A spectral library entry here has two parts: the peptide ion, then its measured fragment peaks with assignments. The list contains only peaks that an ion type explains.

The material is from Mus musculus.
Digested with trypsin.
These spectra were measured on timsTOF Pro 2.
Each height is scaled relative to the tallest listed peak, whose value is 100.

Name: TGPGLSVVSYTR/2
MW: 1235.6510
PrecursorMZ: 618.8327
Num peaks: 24
259.137 3 y2-NH3
295.136 6 b4-H2O
313.150 8 b4
355.195 6 internal PGLS
398.235 6 a5
426.232 8 b5
439.227 6 y3
495.252 3 b6-H2O
509.233 3 y4-NH3
526.258 28 y4
539.794 13 y10 2+
559.307 4 y11-H2O 2+
559.799 4 y11-NH3 2+
609.826 7 p-H2O 2+
625.328 39 y5
724.395 29 y6
793.418 6 y7-H2O
794.408 4 y7-NH3
811.427 100 y7
924.514 24 y8
963.523 4 y9-H2O
981.534 43 y9
1078.585 8 y10
1135.613 5 y11
Probability: 99%

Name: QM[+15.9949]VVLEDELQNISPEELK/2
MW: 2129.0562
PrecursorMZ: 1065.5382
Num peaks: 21
258.094 11 b2-H2O
259.074 9 b2-NH3
276.099 8 b2
358.137 20 b3-NH3
375.169 20 b3
457.212 55 b4-NH3
469.230 8 internal PEEL
474.238 31 b4
570.298 21 b5-NH3
587.322 21 b5
615.333 70 y5
652.365 13 b6-CH4SO
702.367 100 y6
815.452 17 y7
929.490 26 y8
1056.528 34 p-H2O 2+
1057.031 77 p-NH3 2+
1153.618 12 y10-NH3
1299.666 12 y11
1515.731 8 b13
1543.752 11 y13
Probability: 99%